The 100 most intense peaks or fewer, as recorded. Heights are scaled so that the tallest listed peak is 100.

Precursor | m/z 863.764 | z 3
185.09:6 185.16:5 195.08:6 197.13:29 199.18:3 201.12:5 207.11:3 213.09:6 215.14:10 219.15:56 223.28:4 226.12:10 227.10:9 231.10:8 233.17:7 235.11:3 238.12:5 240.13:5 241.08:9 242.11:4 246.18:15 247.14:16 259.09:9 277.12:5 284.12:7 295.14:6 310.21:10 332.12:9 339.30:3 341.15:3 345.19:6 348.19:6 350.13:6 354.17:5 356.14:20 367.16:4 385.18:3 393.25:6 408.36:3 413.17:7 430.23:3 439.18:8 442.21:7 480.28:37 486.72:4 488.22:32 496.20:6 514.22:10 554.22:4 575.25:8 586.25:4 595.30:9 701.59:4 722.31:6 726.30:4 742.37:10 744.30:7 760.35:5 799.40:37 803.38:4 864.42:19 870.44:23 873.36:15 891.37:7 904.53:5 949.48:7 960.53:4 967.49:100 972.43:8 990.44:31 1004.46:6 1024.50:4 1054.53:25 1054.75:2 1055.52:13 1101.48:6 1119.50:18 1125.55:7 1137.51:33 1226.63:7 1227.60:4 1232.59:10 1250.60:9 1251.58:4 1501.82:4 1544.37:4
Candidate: FVTGPEETEFILTASPAGFDSFVK
How sure: secure, 99%
Modified residues: none | Calculated mass: 2588.2686 Da | Backbone bonds with an ion: 16 of 23 | From protein: ARD/ARD' family protein (BG04_3367, A0A0B6ANK4) | Protein positions: 101-124 | Protein's organism: Priestia megaterium | Residues the ladder does not order: F1-V2, G4-E7, T8-E9, L12-T13, V23-K24
Matched peaks: 185.09 int(SP), 197.13 y3 2+, 201.12 int(VT), 207.11 int(SF-CO), 213.09 int(ET-H2O), 215.14 int(LT), 219.15 a2, 226.12 int(PAG), 227.10 int(PE), 231.10 int(ET), 235.11 int(SF), 241.08 int(EE-H2O), 246.18 y2, 247.14 b2, 259.09 int(EE), 277.12 int(EF), 284.12 int(GPE), 332.12 int(FDS-H2O), 348.19 b3, 350.13 int(FDS), 356.14 int(PEE), 393.25 y3, 413.17 int(GPEE), 480.28 y4, 488.22 int(PAGFD), 575.25 int(PAGFDS), 595.30 y5, 742.37 y6, 760.35 b7, 799.40 y7, 870.44 y8, 949.48 y9-H2O, 967.49 y9, 972.43 b9-H2O, 990.44 b9, 1054.53 y10, 1119.50 b10-H2O, 1125.55 y11, 1137.51 b10, 1232.59 b11-H2O, 1250.60 b11

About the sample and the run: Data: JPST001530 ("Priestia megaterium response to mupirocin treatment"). The sample was prepared from Priestia megaterium NBRC 15308 = ATCC 14581. Proteomic analysis of Priestia megaterium cells on a Q Exactive mass spectrometer. Enzyme used for proteolysis: trypsin. Acquisition instrument: Q Exactive.